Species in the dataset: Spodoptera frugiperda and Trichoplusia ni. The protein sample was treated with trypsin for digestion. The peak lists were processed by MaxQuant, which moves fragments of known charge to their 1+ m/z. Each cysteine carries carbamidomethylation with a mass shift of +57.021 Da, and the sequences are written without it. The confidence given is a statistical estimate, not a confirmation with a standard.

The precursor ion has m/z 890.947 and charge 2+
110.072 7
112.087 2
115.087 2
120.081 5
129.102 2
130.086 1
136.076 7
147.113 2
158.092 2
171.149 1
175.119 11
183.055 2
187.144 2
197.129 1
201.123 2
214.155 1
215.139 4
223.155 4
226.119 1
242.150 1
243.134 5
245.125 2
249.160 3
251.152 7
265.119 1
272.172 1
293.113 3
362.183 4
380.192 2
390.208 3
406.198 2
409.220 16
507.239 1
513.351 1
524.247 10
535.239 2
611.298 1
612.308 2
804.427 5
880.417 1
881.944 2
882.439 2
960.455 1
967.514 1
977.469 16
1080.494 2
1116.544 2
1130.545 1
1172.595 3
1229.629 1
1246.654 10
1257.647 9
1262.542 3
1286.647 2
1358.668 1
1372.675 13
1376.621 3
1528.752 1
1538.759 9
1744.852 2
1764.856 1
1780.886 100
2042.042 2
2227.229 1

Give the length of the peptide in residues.
Residue count: 15.

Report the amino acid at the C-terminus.
R, that is, arginine.

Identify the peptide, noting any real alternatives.
#1 LEYELRPGALDDFSR (firm)

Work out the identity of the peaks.
112.087 imm(R-NH3) | 120.081 imm(F) | 136.076 imm(Y) | 158.092 y1-NH3 | 175.119 y1 | 215.139 a2 | 226.119 internal PGA | 242.150 internal GAL | 243.134 b2 | 245.125 y2-NH3 | 265.119 internal EY-CO | 293.113 internal EY | 406.198 b3 | 409.220 y3 | 524.247 y4 | 535.239 b4 | 804.427 b6 | 880.417 y8 | 881.944 p-H2O^2 | 882.439 p-NH3^2 | 977.469 y9 | 1116.544 y10-NH3 | 1229.629 y11-NH3 | 1246.654 y11 | 1257.647 b11 | 1358.668 y12-NH3 | 1372.675 b12 | 1538.759 y13 | 1780.886 p

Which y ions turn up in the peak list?
y1, y3, y4, y8, y9, y11 and y13.